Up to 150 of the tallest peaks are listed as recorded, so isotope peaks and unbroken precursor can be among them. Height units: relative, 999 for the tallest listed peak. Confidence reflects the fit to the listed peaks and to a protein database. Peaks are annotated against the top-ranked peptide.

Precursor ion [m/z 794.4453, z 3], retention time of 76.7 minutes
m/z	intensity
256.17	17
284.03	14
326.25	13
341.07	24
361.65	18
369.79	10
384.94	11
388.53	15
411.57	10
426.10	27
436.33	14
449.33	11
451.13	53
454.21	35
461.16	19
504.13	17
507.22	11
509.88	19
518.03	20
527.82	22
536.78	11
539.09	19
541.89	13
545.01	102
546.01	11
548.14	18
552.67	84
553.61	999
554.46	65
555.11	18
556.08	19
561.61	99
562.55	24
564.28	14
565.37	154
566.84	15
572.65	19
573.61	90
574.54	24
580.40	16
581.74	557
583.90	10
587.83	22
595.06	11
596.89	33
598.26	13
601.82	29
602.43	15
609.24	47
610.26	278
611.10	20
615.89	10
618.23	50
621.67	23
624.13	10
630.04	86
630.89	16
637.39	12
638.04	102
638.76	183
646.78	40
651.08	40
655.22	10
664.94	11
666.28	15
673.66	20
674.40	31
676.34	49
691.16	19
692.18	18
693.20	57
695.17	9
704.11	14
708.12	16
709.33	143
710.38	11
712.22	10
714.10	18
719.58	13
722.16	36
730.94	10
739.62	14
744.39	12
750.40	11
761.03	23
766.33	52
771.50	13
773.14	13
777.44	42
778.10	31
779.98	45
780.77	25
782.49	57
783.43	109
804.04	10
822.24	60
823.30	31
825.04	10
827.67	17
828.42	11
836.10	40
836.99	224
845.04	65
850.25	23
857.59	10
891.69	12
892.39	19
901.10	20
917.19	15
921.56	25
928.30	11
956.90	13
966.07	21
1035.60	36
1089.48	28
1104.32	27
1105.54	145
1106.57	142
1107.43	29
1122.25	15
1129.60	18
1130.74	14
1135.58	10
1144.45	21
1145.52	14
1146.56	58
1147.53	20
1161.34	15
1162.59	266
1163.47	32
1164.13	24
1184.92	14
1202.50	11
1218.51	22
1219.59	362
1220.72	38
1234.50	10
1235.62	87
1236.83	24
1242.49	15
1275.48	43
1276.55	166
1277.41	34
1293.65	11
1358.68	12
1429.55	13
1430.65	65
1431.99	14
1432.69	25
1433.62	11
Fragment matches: 545.01: b8-H2O++, 553.61: b8++, 565.37: y2, 581.74: y7++, 610.26: b9++, 630.04: b10-H2O++ or y8-NH3++, 638.76: b10++ or y8++, 676.34: y3-NH3, 766.33: y11++, 845.04: b13++, 921.56: b6, 1035.60: b7, 1089.48: b8-NH3, 1105.54: y6, 1162.59: y7, 1163.47: y7 isotope, 1219.59: b9, 1220.72: b9 isotope, 1276.55: b10, 1277.41: b10 isotope
Proposed peptides: {"[TMTpro]-QFAAQANAIGPW[Oxidation]IQNK[TMTpro]": "20%", "[TMTpro]-QFAAQANAIGP[Oxidation]WIQNK[TMTpro]": "15%"}
Too few site-determining ions to place the modification firmly.
Observed mass: 2380.314 Da

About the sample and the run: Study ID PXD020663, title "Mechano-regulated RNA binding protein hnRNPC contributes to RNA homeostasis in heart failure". Organism of origin: Homo sapiens. Digestion: trypsin. Instrument: Orbitrap Fusion Lumos (fragmentation by CID). Fragment masses are of low resolution, good to about 0.5 m/z.